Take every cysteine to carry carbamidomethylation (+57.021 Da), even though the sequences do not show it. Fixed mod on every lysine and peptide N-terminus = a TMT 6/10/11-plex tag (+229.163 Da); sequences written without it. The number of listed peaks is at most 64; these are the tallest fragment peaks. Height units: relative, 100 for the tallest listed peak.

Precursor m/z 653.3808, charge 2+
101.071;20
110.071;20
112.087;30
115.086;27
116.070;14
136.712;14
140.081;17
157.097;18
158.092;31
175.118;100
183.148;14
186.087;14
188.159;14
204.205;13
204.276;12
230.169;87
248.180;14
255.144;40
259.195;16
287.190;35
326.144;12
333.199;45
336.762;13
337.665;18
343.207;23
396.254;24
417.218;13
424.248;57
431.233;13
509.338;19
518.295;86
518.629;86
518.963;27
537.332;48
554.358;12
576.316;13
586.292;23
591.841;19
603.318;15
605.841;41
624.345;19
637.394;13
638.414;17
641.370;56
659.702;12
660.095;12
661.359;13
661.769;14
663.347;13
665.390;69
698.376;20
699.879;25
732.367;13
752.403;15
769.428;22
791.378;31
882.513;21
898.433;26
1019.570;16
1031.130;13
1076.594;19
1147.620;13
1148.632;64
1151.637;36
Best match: GHLQPLAGQR
Assignment confidence: 99%
Modifications: only the fixed ones | Formula: C54[13C]4H97N18[15N]O15 | Share of listed intensity explained: 42% | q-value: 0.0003 | From protein: A disintegrin and metalloproteinase with thrombospondin motifs 5 (Adamts5, Q9R001) | Residues: 60-69 | Organism: Mus musculus | Residues whose order the peaks leave open: P5-L6, A7-Q9
Marked peaks:
imm. Q	101.071
imm. H	110.071
imm. R-NH3	112.087
y(1)-NH3	158.092
y(1)	175.118
intact tag	230.169
a(1)	259.195
b(1)	287.190
a(2)	396.254
b(2)	424.248
y(4)	431.233
a(3)	509.338
b(3)	537.332
y(6)-NH3	624.345
a(4)	637.394
y(6)	641.370
b(4)	665.390
y(7)-NH3	752.403
y(7)	769.428
y(8)	882.513
y(9)	1019.570

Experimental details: The specimen is from Mus musculus. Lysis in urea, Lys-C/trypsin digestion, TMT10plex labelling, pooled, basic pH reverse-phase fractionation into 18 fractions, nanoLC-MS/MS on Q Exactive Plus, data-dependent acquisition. The sample: material: primary lung fibroblasts; tmt channels: control, hypoosmotic, hyperosmotic, low temperature, high temperature (duplicates) mixed in one run. Proteins were digested with trypsin. Fragmented by HCD.